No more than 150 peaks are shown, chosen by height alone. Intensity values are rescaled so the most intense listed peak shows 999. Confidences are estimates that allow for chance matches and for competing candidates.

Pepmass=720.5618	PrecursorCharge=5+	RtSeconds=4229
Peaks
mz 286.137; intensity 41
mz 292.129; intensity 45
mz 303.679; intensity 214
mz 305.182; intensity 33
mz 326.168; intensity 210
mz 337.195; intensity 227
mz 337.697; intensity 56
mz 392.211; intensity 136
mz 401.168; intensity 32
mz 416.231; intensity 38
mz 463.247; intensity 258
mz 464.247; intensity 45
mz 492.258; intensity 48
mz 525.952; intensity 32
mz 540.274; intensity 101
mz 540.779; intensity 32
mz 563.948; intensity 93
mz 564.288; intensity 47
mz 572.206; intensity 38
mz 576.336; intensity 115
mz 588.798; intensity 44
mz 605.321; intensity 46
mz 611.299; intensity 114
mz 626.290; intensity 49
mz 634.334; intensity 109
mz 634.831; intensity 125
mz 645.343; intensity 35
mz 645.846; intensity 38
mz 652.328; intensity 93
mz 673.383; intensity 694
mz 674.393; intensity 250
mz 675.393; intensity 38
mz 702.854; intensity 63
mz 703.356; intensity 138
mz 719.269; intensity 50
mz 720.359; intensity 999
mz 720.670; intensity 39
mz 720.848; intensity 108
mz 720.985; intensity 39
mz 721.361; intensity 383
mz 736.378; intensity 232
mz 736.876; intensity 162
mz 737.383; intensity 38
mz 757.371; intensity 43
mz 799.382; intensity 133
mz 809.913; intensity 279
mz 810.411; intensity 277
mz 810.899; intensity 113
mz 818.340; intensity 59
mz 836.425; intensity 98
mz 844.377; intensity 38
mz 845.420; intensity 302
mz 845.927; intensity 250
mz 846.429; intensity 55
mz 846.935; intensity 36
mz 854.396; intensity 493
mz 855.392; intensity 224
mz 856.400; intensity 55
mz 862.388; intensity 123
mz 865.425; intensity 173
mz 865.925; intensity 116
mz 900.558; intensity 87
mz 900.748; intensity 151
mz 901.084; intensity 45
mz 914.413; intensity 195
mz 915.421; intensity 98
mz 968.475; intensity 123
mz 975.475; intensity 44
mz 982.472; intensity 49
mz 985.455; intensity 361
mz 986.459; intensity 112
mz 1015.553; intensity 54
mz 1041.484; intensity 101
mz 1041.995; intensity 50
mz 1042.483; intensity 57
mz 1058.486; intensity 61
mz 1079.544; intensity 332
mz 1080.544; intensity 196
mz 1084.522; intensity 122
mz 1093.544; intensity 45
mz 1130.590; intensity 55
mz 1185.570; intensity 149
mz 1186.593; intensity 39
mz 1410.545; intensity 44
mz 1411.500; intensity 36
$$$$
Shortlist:
1. PENERVEPKPIDIGDYQFGFHDDVKPIASTGK [99%]
Precursor mass error: -0.4 ppm; Cleavages seen: 19 of 31; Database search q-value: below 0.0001; From protein: Fe-S cluster assembly protein SufB (sufB, A0AAX1K1K6); Taxon: Streptococcus mutans; Order not shown by the fragments: P1-R5, V6-E7, P8-K9, G14-D15, Y16-Q17, G19-F20, V24-K25, T30-K32
Ion assignments: 305.182 y3+ +TGK, 392.211 y4+ +S, 463.247 y5+ +A, 576.336 y6+ +I, 673.383 y7+ +P, 337.195 y7++, 900.558 y9+ +VK, 1015.553 y10+ +D, 1130.590 y11+ +D, 634.334 y12++ +H, 736.378 y14++ +GF, 809.913 y15++ +F, 1041.484 y19++, 626.290 b5+, 854.396 b7+ +VE, 1079.544 b9+ +PK, 540.274 b9++, 588.798 b10++ +P, 645.343 b11++ +I, 702.854 b12++ +D, 845.420 b15++ +IGD, 563.948 b15+++, 865.425 y16-NH3++, 836.425 b15-H2O++, 982.472 b17-NH3++, 1084.522 b19-NH3++, 286.137 internal DIG, 292.129 internal YQ, 326.168 internal VEP, 611.299 internal PIDIGD, 337.697 y7++ isotope, 464.247 y5+ isotope, 540.779 b9++ isotope, 634.831 y12++ isotope, 645.846 b11++ isotope, 674.393 y7+ isotope, 675.393 y7+ 2nd isotope, 736.876 y14++ isotope, 737.383 y14++ 2nd isotope, 810.411 y15++ isotope, 845.927 b15++ isotope, 846.429 b15++ 2nd isotope, 846.935 b15++ 3rd isotope, 855.392 b7+ isotope, 856.400 b7+ 2nd isotope, 865.925 y16-NH3++ isotope, 1080.544 b9+ isotope

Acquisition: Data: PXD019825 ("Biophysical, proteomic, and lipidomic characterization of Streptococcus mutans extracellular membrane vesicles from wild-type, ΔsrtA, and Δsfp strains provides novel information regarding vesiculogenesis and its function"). The sample is from Streptococcus mutans serotype C. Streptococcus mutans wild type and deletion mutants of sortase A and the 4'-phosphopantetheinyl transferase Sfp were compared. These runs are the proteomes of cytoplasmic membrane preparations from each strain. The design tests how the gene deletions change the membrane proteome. The sample: material: cytoplasmic membrane; medium: Terleckyj defined medium; genotype: wild type. The digestion used trypsin. The instrument was Q Exactive HF.